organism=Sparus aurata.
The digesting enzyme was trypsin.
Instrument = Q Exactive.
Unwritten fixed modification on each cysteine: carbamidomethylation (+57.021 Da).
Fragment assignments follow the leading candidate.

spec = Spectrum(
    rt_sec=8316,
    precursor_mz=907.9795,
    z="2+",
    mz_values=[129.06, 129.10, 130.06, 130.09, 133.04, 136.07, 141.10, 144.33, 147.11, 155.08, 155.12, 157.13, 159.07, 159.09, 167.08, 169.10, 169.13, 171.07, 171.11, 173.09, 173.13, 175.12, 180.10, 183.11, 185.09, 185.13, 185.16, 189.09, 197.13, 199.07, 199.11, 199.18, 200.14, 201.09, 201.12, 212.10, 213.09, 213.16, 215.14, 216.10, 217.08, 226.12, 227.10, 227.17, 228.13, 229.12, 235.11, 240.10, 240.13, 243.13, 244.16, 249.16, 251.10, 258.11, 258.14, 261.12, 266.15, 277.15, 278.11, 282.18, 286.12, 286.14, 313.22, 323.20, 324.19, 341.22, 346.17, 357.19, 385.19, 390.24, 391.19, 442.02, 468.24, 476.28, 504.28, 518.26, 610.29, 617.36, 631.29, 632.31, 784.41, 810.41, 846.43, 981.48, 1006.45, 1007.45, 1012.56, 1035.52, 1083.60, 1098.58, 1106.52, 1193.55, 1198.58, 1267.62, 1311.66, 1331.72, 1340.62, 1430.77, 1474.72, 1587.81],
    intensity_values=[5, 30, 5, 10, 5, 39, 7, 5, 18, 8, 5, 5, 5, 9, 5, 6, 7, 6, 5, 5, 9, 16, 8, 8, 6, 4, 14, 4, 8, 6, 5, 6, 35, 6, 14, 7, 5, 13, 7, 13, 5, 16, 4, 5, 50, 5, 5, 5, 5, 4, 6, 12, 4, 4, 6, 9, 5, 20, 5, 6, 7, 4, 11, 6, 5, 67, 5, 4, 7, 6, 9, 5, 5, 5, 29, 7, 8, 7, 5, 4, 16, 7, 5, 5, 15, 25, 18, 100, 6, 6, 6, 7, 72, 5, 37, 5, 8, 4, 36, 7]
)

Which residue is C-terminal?
Arginine, i.e. R.

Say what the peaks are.
175.12 is y1+ | 610.29 is y5+ | 810.41 is y7+ | 1035.52 is y9+ | 518.26 is y9++ | 1198.58 is y10+ | 1311.66 is y11+ | 1474.72 is y12+ | 1587.81 is y13+ | 228.13 is b2+ | 341.22 is b3+ | 504.28 is b4+ | 617.36 is b5+ | 323.20 is b3-H2O+ | 324.19 is b3-NH3+ | 200.14 is a2+ | 313.22 is a3+ | 476.28 is a4+ | 173.13 is internal SL-CO | 183.11 is internal SL-H2O | 199.18 is internal LL-CO | 201.12 is internal SL | 216.10 is internal QS | 226.12 is internal PQ | 227.17 is internal LL | 235.11 is internal FS | 249.16 is internal LY-CO | 261.12 is internal YP | 277.15 is internal LY | 390.24 is internal LLY | 136.07 is imm(Y)

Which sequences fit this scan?
1. NLLYIYPQSLNFSSR, 0.99

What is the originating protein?
Dedicator of cytokinesis 6 (DOCK6, A0A671V0T5), residues 546 to 560.

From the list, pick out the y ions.
y1, y5, y7, y9, y10, y11, y12 and y13.